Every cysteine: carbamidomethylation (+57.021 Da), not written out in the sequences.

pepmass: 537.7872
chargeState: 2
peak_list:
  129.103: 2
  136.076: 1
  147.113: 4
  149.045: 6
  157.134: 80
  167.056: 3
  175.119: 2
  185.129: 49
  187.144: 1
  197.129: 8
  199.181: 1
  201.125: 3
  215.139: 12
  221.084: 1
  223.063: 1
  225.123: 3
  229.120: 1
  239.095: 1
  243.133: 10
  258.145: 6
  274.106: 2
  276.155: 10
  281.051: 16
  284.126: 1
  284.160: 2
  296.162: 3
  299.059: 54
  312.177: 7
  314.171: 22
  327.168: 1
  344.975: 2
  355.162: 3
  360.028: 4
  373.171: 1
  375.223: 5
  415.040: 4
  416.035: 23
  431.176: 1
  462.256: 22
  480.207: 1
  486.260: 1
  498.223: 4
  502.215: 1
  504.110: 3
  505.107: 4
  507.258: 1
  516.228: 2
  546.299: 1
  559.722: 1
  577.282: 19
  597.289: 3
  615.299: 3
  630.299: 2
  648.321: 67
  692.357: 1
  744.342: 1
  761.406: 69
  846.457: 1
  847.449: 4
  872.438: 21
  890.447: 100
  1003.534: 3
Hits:
- ALEIADSVEK [high, 99%]
Elemental formula: C46H79N11O18 | Precursor error: -0.6 ppm | Backbone bonds with an ion: 9 of 9 | Taxon: Trichoplusia ni | Neutral mass: 1073.560 Da | Order taken from the database: none
Fragment annotation:
890.447 → y8
157.134 → a2
761.406 → y7
648.321 → y6
185.129 → b2
314.171 → b3
462.256 → y4
872.438 → y8-H2O
577.282 → y5
215.139 → int LE-CO
276.155 → y2
243.133 → int LE
258.145 → y2-H2O
375.223 → y3
147.113 → y1
225.123 → int LE-H2O
1003.534 → y9
201.125 → int VE-CO
296.162 → b3-H2O
274.106 → int ADS
129.103 → y1-H2O
373.171 → int ADSV
431.176 → int DSVE
229.120 → int VE

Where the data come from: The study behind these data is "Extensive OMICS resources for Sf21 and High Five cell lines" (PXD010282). The study covers Spodoptera frugiperda and Trichoplusia ni. The enzyme used for digestion was trypsin. Fragment m/z values are singly charged equivalents where a charge could be assigned, and as recorded otherwise.